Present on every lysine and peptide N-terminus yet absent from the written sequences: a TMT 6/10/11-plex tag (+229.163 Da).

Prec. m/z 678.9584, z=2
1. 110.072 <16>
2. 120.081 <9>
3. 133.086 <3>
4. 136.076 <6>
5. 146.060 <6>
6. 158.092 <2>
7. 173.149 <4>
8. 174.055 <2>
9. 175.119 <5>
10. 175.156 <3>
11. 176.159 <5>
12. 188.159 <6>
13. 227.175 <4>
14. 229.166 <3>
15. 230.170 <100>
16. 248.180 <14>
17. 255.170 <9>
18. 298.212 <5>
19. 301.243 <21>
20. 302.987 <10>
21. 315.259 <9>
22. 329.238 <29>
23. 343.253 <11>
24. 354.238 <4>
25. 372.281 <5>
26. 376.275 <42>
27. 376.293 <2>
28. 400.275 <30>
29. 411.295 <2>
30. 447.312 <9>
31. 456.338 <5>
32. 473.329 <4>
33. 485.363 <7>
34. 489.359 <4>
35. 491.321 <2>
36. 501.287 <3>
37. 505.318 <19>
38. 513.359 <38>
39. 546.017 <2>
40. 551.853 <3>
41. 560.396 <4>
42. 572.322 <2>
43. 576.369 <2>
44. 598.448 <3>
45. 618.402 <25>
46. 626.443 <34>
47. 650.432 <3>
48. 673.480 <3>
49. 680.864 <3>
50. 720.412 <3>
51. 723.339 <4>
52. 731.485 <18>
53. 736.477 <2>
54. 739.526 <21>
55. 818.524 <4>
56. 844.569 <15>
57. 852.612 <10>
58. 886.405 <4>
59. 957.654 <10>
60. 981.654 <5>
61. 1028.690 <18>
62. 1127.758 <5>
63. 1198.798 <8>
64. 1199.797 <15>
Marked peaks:
376.275	y1
505.318	y2
618.402	y3
731.485	y4
844.569	y5
957.654	y6
1028.690	y7
329.238	b1
400.275	b2
513.359	b3
626.443	b4
739.526	b5
852.612	b6
981.654	b7
301.243	a1
372.281	a2
485.363	a3
598.448	a4
227.175	internal LL
298.212	internal ALL
411.295	internal ALLL
230.170	cleaved tag
ID: VALLLLEK, 99%
Mods: only the fixed ones
Formula: C59[13C]8H119N11[15N]2O15
Calculated mass: 1355.9158 Da
Error: -10.0 ppm
Matched intensity: 67%
Bond coverage: 7 of 7
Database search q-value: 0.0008
Precursor neutral mass: 1355.902 Da

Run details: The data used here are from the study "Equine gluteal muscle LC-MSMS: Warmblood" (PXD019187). Sampled organism(s): Equus caballus. Snap-frozen gluteal muscle in RIPA buffer; FASP trypsin digest; C18 desalting; TMT10 labelling, pooled; OFFGEL fractionation into 12 fractions; EASY-nLC 1200 C18 nano-LC; Q Exactive HF-X, top 20 HCD. Cleaved with trypsin.